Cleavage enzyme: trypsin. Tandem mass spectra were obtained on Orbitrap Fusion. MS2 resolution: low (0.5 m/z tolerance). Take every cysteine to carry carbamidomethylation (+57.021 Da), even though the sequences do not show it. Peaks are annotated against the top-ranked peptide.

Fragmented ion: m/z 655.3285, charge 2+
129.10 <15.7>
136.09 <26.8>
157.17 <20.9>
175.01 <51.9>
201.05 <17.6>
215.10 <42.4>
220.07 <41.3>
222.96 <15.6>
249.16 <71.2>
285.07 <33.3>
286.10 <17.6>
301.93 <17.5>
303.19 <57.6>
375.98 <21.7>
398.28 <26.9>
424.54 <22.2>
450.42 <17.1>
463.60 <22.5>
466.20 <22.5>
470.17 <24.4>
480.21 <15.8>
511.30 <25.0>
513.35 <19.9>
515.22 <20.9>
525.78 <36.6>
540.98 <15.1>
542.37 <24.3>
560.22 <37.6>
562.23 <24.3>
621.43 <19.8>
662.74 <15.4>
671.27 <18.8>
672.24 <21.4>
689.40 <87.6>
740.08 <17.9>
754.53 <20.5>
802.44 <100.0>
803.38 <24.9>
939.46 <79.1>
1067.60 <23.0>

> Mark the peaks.
y6 802.44
y5 689.40
y7 939.46
y2 303.19
y1 175.01
a2 215.10
y4 560.22
y2-H2O 285.07
y6 isotope 803.38
y7++ 470.17
y4-H2O 542.37
y8 1067.60
b6++ 375.98
y5-NH3 672.24
y1-H2O 157.17
b5 621.43
y5-H2O 671.27
a4 480.21

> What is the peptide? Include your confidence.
{"LEQHLEQEQR": "confident, 99%"}

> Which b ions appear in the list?
b5 and b6.

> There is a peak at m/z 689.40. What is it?
mz=689.40; ion=y5; description=the last 5 residues (EQEQR), charge 1+